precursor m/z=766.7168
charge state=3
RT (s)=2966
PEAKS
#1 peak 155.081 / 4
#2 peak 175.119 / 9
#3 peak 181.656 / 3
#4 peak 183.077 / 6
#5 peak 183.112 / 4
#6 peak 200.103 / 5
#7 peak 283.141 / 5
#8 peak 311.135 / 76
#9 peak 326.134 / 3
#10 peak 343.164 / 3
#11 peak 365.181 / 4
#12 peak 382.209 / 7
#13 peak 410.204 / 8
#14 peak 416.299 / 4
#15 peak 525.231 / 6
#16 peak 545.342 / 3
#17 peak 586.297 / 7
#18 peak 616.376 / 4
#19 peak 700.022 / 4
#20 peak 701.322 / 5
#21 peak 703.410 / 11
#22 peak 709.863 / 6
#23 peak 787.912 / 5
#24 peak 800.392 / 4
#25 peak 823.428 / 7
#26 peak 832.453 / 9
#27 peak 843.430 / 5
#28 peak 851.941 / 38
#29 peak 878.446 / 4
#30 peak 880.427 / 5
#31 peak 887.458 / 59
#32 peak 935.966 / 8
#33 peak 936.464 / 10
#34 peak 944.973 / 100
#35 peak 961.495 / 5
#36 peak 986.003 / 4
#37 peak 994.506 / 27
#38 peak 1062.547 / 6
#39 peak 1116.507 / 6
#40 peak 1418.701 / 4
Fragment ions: 155.081 -> a2, 175.119 -> y1, 183.077 -> b2, 200.103 -> AQ internal, 283.141 -> a3, 311.135 -> b3, 343.164 -> QVD internal, 382.209 -> a4, 410.204 -> b4, 416.299 -> y3, 525.231 -> b5, 545.342 -> y4, 616.376 -> y5, 703.410 -> y6, 709.863 -> y13++, 787.912 -> y14++, 823.428 -> y15++, 832.453 -> y7, 843.430 -> y16-NH3++, 851.941 -> y16++, 878.446 -> y17-H2O++, 880.427 -> b9, 887.458 -> y17++, 935.966 -> y18-H2O++, 936.464 -> y18-NH3++, 944.973 -> y18++, 961.495 -> y8, 994.506 -> y19++, 1062.547 -> y9, 1418.701 -> y13
Top hit: [-17.0265]-QAQVDAGARPGTTTEESAELKR
Confidence: 65%
Next best: [-17.0265]-QAQVDAGARPGTTTEESAEIKR (confidence 35%)
Measured neutral mass: 2297.129 Da

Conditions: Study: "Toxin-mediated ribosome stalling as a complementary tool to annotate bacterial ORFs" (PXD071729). organism=Mycobacterium tuberculosis H37Rv. The peptides come from proteins digested with trypsin. The measurements were made on Orbitrap Eclipse.